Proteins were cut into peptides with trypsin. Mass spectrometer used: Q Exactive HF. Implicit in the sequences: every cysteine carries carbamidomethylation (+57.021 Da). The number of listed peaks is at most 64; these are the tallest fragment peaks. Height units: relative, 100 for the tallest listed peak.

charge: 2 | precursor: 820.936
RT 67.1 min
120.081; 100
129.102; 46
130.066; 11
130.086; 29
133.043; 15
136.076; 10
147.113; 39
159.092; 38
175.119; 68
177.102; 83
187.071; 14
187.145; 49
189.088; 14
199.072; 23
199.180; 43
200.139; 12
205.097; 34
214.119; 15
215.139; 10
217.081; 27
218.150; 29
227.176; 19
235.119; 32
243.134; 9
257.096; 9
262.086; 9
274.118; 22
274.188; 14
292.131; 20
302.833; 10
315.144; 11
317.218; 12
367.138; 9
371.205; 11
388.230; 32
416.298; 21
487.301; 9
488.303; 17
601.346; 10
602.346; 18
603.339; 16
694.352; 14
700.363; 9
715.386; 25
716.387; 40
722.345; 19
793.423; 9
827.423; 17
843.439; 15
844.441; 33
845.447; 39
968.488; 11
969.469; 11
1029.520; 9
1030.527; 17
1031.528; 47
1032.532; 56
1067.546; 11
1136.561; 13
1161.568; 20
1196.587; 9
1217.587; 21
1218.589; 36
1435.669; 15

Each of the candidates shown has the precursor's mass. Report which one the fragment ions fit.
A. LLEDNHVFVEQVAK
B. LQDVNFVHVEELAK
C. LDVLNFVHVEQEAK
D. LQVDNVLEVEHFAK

LLEDNHVFVEQVAK (A).

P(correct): 99%
Fragment assignments: {"F immonium": 120.081, "y1-H2O": 129.102, "y1-NH3": 130.086, "y1": 147.113, "a2": 199.180, "y2-H2O": 200.139, "y2": 218.150, "b2": 227.176, "y3": 317.218, "internal-DNH": 367.138, "a6": 694.352, "b6": 722.345, "b8": 968.488, "b9": 1067.546, "b10": 1196.587}